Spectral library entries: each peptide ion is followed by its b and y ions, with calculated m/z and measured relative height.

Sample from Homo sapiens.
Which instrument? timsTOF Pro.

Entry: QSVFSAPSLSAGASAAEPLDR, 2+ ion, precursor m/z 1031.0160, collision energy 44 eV
(403.230 99) y3 | (462.235 65) b4 | (500.283 86) y4 | (549.267 100) b5 | (629.325 88) y5
(858.432 52) y8 | (917.473 92) b9 | (986.490 66) y10 | (1057.527 33) y11 | (1203.600 52) b13
(1257.643 69) y13 | (1361.670 12) b15 | (1441.728 11) y15

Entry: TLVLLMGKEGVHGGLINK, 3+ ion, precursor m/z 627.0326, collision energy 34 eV
(215.139 61) b2 | (261.156 72) y2 | (314.207 93) b3 | (374.240 19) y3 | (427.292 51) b4
(487.324 34) y4 | (540.376 45) b5 | (544.345 36) y5 | (601.367 58) y6 | (604.841 100) y12 2+
(670.361 43) y13 2+ | (671.416 29) b6 | (726.903 75) y14 2+ | (728.438 6) b7 | (738.426 47) y7
(753.429 46) b15 2+ | (783.445 39) y15 2+ | (809.971 50) b16 2+ | (832.979 35) y16 2+ | (837.494 31) y8
(889.521 16) y17 2+ | (894.516 24) y9 | (985.575 28) b9 | (1023.558 13) y10 | (1042.597 23) b10
(1141.665 28) b11 | (1208.675 30) y12 | (1339.715 27) y13

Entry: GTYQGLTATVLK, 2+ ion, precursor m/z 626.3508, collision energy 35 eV
(260.197 34) y2 | (359.265 12) y3 | (450.198 8) b4 | (460.313 11) y4 | (507.220 23) b5
(531.350 19) y5 | (620.304 15) b6 | (632.398 48) y6 | (721.352 8) b7 | (745.482 36) y7
(802.503 100) y8 | (930.562 31) y9 | (1093.625 13) y10

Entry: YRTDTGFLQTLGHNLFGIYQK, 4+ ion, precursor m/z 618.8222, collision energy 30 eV
(608.340 63) y5 | (645.354 67) y11 2+ | (694.315 55) b6 | (695.878 75) y12 2+ | (755.409 68) y6
(759.907 100) y13 2+ | (841.384 53) b7 | (868.493 28) y7 | (954.468 84) b8 | (982.536 15) y8

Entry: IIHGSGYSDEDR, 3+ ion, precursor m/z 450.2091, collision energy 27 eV
(290.146 33) y2 | (311.127 46) y5 2+ | (364.234 28) b3 | (419.188 100) y3 | (508.288 28) b5
(534.215 25) y4 | (565.309 21) b6 | (621.247 70) y5 | (728.373 41) b7 | (784.311 24) y6
(841.332 39) y7 | (930.432 28) b9 | (985.386 62) y9

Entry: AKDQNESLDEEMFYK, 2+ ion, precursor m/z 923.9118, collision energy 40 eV
(588.285 43) y4 | (686.310 38) b6 | (773.342 69) b7 | (846.370 100) y6 | (886.427 22) b8
(961.397 35) y7 | (1001.453 57) b9 | (1074.481 46) y8 | (1130.496 58) b10 | (1161.513 69) y9
(1259.539 62) b11

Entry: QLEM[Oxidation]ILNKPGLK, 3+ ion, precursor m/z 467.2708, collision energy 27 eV
(317.218 58) y3 | (414.271 62) y4 | (542.366 30) y5 | (636.373 77) y11 2+ | (656.409 53) y6
(769.493 62) y7 | (858.439 47) b7 | (882.577 100) y8

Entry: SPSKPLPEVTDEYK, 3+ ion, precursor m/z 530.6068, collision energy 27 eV
(310.176 59) y2 | (328.150 12) y5 2+ | (400.219 82) b4 | (418.729 70) b8 2+ | (439.219 33) y3
(490.732 52) y8 2+ | (554.246 54) y4 | (595.801 59) y10 2+ | (610.356 42) b6 | (655.293 100) y5
(754.362 48) y6 | (836.451 27) b8 | (883.404 5) y7 | (980.457 49) y8 | (1190.594 21) y10

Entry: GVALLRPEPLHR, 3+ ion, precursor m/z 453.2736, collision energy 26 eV
(312.178 38) y2 | (425.262 37) y3 | (452.759 33) y7 2+ | (454.302 22) b5 | (509.301 49) y8 2+
(522.315 61) y4 | (565.843 66) y9 2+ | (601.362 100) y10 2+ | (651.357 21) y5 | (748.410 24) y6
(836.499 18) b8 | (904.511 3) y7

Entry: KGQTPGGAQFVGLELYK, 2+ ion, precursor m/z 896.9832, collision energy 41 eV
(415.230 27) b4 | (423.260 91) y3 | (722.408 100) y6 | (821.477 52) y7 | (825.421 66) b9
(972.490 42) b10 | (1071.558 38) b11 | (1128.580 61) b12 | (1241.664 56) b13 | (1281.684 27) y12
(1370.706 75) b14 | (1378.737 65) y13 | (1483.790 52) b15